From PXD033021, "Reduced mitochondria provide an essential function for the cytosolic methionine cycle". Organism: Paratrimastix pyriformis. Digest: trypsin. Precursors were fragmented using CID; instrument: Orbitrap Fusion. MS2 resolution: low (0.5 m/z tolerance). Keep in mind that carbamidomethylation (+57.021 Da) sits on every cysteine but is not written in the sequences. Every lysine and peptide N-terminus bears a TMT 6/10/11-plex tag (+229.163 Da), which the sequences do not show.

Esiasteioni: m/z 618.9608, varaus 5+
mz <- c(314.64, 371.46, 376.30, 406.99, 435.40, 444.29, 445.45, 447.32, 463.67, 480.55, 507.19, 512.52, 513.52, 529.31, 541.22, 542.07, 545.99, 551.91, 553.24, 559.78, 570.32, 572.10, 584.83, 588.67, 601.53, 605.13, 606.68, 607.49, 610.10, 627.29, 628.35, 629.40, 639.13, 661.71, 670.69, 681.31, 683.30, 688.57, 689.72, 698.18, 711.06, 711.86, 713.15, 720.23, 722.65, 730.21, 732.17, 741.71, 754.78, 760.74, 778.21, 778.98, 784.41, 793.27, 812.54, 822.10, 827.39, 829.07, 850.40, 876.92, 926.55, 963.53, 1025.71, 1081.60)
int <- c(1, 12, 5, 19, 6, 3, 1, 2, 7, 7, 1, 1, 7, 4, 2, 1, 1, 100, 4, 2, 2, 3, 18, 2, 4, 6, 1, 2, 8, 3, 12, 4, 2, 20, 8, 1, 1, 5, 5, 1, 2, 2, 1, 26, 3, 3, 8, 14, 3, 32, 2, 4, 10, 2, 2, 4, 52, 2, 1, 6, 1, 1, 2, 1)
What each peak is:
  376.30 y1
  827.39 y13 2+
  551.91 y13 3+
  584.83 y14 3+
  760.74 y20 3+
  529.31 b3
  628.35 b4
  371.46 b5 2+
  812.54 b6
  406.99 b6 2+
  670.69 b12 2+
  720.23 b13 2+
  741.71 y19 3+ or b5
  784.41 y21 3+ or a6
  629.40 b4 isotope
Match: EAVVIAGGVNSIVPPPNEPAHQLPVK
How sure: very strong, 99%
Other contenders: n/a
Calculated mass: 3089.7643 Da | Mass error: +1.1 ppm | Share of listed intensity explained: 66% | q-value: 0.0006 | From protein: Eukaryotic translation initiation factor 5 (PAPYR_3947, A0ABQ8UN48) | Position in protein: 330-355 | Organism: Paratrimastix pyriformis